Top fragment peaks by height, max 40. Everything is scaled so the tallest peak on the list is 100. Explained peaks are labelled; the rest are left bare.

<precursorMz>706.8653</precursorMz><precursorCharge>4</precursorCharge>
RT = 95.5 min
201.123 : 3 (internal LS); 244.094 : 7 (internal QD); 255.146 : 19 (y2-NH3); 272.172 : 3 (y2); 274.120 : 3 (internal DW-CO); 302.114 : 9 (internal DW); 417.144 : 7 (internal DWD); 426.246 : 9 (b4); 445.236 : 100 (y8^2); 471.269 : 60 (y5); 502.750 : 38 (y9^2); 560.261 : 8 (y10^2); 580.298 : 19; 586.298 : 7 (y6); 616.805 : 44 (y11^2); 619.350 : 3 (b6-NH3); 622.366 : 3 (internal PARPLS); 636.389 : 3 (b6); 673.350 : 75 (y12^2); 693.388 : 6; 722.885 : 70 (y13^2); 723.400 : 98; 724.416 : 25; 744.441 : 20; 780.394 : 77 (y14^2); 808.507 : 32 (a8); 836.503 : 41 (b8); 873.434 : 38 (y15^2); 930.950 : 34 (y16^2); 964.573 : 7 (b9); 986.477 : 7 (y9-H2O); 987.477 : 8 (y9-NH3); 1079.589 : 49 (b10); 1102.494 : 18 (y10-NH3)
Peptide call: TPARPLSIQDWDVLIDDFRDAGAPR (prob. 0.99)
Intensity explained: 82% | Backbone bonds with an ion: 15 of 24 | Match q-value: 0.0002 | Observed mass: 2823.432 Da | Residues whose order the peaks leave open: T1-R4, P5-L6, S7-I8, F18-R19, A21-A23, P24-R25

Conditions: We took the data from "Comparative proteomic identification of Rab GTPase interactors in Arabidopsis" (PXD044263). The material is from Arabidopsis thaliana. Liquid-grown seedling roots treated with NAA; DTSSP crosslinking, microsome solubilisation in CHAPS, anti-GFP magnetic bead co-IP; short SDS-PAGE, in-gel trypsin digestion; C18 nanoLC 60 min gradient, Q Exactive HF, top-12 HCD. Recorded for this sample: strain: Col-0; material: roots; treatment: naphthyl acetic acid; dose: 5 µM; time: 3 days after treatment (17 days growth); medium: 0.3x Murashige and Skoog, 1% sucrose, liquid; extract: anti-GFP co-immunoprecipitation of crosslinked microsomes. The proteins had been digested by trypsin.